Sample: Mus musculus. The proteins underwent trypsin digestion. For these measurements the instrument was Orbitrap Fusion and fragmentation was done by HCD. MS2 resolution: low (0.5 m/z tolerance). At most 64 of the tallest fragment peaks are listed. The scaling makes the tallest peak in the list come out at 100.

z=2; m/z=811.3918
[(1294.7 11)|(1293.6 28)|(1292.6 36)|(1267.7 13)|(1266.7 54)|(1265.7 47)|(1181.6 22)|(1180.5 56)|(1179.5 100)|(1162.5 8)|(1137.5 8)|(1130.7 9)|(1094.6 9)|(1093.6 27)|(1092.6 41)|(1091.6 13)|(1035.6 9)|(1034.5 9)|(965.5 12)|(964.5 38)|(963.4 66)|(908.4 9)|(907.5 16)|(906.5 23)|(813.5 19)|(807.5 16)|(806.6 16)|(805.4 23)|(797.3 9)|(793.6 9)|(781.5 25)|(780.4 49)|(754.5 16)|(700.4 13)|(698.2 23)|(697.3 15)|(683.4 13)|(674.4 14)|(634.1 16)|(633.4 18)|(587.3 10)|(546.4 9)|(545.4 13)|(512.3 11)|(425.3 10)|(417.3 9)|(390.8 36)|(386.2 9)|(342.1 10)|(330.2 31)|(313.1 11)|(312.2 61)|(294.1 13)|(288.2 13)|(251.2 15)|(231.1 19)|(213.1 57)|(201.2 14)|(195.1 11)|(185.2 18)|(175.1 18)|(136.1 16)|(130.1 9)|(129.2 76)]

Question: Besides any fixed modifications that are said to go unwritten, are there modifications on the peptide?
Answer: No, there is none to report.

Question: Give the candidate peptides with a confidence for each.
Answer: ETVLSEGTMEQELR
Match confidence: 99%
Not ruled out: n/a

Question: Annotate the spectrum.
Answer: 1179.5 -> y10, 963.4 -> y8, 312.2 -> b3-18, 213.1 -> b2-18, 1180.5 -> y10 isotope, 1092.6 -> y9, 964.5 -> y8 isotope, 1292.6 -> y11, 330.2 -> b3, 1293.6 -> y11 isotope, 1093.6 -> y9 isotope, 906.5 -> y7, 805.4 -> y6, 231.1 -> b2, 175.1 -> y1, 907.5 -> y7 isotope, 674.4 -> y5, 545.4 -> y4, 288.2 -> y2, 512.3 -> b5-18, 425.3 -> b4-18, 417.3 -> y3, 1162.5 -> y10-17

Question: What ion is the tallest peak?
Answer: Identity of m/z 1179.5: y10 - the last 10 residues (SEGTMEQELR), charge 1+.

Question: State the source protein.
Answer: Dedicator of cytokinesis protein 6 (Dock6, Q8VDR9), residues 743 to 756; it is shared, with other genes numbering 1.